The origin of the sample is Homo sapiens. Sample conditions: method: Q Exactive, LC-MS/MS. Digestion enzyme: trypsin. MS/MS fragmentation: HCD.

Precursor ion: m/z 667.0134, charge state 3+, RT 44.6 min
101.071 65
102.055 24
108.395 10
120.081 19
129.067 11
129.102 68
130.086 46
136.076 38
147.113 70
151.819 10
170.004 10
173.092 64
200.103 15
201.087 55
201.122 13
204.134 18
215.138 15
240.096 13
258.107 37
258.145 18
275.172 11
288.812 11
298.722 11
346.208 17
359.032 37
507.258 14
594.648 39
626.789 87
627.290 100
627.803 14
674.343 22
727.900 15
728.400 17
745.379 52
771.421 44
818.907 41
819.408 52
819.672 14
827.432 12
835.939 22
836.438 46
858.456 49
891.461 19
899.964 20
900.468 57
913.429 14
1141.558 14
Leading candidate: AEQESARQLQLAQEAAQK
P(correct): 0.99
Alternatives: n/a
Mods: none
Calculated monoisotopic mass: 1998.0130 Da
Bond coverage: 11 of 17
From protein: Plectin (PLEC, Q15149)
Protein positions: 2165-2182
Taxon: Homo sapiens
Observed mass: 1998.018 Da
Residues the ladder does not order: A1-E2, A6-L9, Q13-A15
Assignments:
y1 +K: 147.113
y2 +Q: 275.172
y3 +A: 346.208
y6 +QEA: 674.343
y7 +A: 745.379
y8 +L: 858.456
y13++: 727.900
y14++ +S: 771.421
y15++ +E: 835.939
y16++ +Q: 899.964
b2 +AE: 201.087
b9++: 507.258
b10 +Q: 1141.558
y1-H2O: 129.102
y1-NH3: 130.086
y2-NH3: 258.145
y15-NH3++: 827.432
y16-NH3++: 891.461
b15-NH3++: 818.907
a2: 173.092
int. AQ: 200.103
int. EQ-H2O: 240.096
int. EQ: 258.107
imm(Q): 101.071
imm(E): 102.055
y13++ 13C: 728.400
b15-NH3++ 13C: 819.408